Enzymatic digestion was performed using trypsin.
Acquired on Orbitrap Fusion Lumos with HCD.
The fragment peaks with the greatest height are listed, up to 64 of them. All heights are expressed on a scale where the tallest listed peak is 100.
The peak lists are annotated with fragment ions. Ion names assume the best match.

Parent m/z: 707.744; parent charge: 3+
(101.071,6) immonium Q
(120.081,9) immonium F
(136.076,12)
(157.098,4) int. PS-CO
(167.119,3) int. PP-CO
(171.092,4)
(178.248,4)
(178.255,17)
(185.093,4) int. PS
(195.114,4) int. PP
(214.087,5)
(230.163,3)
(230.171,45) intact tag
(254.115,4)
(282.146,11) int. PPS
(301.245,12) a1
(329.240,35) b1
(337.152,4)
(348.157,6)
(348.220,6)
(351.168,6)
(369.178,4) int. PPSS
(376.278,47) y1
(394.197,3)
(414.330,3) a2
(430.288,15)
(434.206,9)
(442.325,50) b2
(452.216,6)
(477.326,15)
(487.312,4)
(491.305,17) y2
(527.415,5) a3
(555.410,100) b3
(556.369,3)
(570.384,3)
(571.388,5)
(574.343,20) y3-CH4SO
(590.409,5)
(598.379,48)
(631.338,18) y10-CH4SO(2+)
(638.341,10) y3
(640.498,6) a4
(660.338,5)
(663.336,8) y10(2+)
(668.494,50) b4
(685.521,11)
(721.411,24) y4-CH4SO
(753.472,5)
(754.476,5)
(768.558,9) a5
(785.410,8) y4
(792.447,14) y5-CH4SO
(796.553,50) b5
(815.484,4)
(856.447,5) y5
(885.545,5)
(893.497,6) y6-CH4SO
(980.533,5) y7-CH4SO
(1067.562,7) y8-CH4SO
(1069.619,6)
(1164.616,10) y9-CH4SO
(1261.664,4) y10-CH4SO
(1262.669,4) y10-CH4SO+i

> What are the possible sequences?
(+229.16)-VLLIQPPSSTAFM(+15.99)DK(+229.16)
Probability: 99%
Alternatives: none

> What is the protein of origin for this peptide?
Cobalamin B12-binding domain protein (Dhaf_0906, B8FY82), residues 3 to 17.